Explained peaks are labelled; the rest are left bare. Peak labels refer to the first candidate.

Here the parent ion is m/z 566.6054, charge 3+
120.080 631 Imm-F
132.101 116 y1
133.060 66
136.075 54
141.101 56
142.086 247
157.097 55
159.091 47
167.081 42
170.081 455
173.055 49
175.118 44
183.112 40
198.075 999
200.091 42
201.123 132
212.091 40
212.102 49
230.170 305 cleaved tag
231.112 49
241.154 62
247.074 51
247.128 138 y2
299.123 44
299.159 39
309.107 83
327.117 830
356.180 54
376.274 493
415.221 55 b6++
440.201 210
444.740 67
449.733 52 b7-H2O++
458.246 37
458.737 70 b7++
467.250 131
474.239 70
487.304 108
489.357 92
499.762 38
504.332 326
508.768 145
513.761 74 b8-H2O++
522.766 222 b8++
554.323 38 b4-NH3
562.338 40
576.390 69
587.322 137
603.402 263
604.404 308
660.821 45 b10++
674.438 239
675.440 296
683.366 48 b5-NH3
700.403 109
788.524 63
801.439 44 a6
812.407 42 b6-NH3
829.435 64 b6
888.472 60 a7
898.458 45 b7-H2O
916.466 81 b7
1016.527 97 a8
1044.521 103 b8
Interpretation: (+229.16)-RAGGEESQFEMDI (prob. 99%)
Modified residues: a TMT 6/10/11-plex tag on the N-terminus
Molecular formula: C68[13C]4H113N18[15N]O26S
Error: +0.8 ppm
Share of listed intensity explained: 25%
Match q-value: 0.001
From protein: Eukaryotic translation initiation factor 4E-binding protein 1 (EIF4EBP1, Q13541)
Position in protein: 106-118
Order not fixed by the main ion series: R1-E6, F9-E10

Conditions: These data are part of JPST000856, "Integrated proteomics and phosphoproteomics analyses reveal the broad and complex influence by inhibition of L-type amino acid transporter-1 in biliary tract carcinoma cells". The sample analysed here came from Homo sapiens. The sample: strain: KKU-100; material: biliary tract cancer cells; extract: whole proteome. Protease for the digest: trypsin. The instrument used was Q Exactive.